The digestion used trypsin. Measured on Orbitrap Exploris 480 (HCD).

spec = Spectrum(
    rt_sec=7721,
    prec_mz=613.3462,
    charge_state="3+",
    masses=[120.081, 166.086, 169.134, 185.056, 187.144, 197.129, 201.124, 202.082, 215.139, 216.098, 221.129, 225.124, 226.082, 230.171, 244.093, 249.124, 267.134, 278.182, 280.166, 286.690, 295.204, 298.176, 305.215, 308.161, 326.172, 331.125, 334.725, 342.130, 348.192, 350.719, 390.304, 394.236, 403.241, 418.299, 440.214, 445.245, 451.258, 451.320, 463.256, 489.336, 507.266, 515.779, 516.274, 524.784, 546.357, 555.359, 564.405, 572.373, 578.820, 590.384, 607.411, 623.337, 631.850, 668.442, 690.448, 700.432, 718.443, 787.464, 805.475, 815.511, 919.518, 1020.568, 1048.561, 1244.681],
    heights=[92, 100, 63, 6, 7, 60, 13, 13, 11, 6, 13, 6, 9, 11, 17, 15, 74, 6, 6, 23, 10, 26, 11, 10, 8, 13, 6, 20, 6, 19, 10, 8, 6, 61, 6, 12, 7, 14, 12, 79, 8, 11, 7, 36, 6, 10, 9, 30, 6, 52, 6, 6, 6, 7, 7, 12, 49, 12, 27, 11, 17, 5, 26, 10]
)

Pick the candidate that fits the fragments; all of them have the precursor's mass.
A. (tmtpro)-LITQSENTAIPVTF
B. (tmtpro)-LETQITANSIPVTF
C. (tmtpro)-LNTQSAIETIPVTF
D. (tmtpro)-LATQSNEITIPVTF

(tmtpro)-LATQSNEITIPVTF, labeled D. Matching the b and y ions to the spectrum gives 4 for A, 4 for B, 5 for C and 10 for D.

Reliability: very strong, 99%
Explained peaks: 166.086 [y1] | 120.081 [F immonium] | 489.336 [b2] | 267.134 [y2] | 169.134 [PV-CO internal] | 418.299 [b1] | 197.129 [PV internal] | 590.384 [b3] | 718.443 [b4] | 572.373 [b3-H2O] | 805.475 [b5] | 298.176 [PVT internal] | 1048.561 [b7] | 244.093 [NE internal] | 919.518 [b6] | 249.124 [y2-H2O] | 201.124 [VT internal] | 202.082 [SN internal] | 331.125 [SNE internal] | 787.464 [b5-H2O] | 463.256 [y4] | 445.245 [y4-H2O] | 700.432 [b4-H2O] | 215.139 [IT internal] | 305.215 [tag ion] | 390.304 [a1] | 1244.681 [b9-H2O] | 226.082 [NE-H2O internal] | 690.448 [a4] | 187.144 [IT-CO internal] | 216.098 [QS internal] | 280.166 [PVT-H2O internal] | 348.192 [y3-H2O] | 1020.568 [a7]